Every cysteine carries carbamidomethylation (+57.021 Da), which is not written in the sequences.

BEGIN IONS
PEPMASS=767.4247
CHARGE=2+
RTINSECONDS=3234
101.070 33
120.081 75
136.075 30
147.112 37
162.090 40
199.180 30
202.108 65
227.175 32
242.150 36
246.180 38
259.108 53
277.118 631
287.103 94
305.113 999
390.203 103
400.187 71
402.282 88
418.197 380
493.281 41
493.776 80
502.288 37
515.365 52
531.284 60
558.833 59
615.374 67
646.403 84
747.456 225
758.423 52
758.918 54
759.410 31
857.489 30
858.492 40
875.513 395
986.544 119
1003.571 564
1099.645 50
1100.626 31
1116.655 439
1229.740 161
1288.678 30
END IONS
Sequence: [Acetyl]-DFLLQQTMLRVK
How sure: 0.99
PTMs: acetylation on the N-terminus
Elemental formula: C69H116N18O19S
Theoretical neutral mass: 1532.8385 Da
Precursor mass error: -2.4 ppm
From protein: Lactoylglutathione lyase (GLO1, Q04760)
Protein positions: 29-40
Taxon: Homo sapiens
Observed mass: 1532.835 Da
Assignments: 101.070 -> immonium Q; 120.081 -> immonium F; 147.112 -> y1; 199.180 -> internal-LL-CO; 227.175 -> internal-LL; 242.150 -> internal-LQ; 246.180 -> y2; 277.118 -> a2; 287.103 -> b2-H2O; 305.113 -> b2; 390.203 -> a3; 400.187 -> b3-H2O; 402.282 -> y3; 418.197 -> b3; 493.281 -> y8-H2O++; 493.776 -> y8-NH3++; 502.288 -> y8++; 515.365 -> y4; 531.284 -> b4; 558.833 -> y9++; 615.374 -> y10++; 646.403 -> y5; 747.456 -> y6; 758.423 -> precursor-H2O++; 758.918 -> precursor-NH3++; 858.492 -> y7-NH3; 875.513 -> y7; 986.544 -> y8-NH3; 1003.571 -> y8; 1099.645 -> y9-NH3; 1116.655 -> y9; 1229.740 -> y10; 1288.678 -> b10

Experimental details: The biological material was derived from Homo sapiens. Digestion protease: trypsin. The technique used to fragment the peptides was HCD.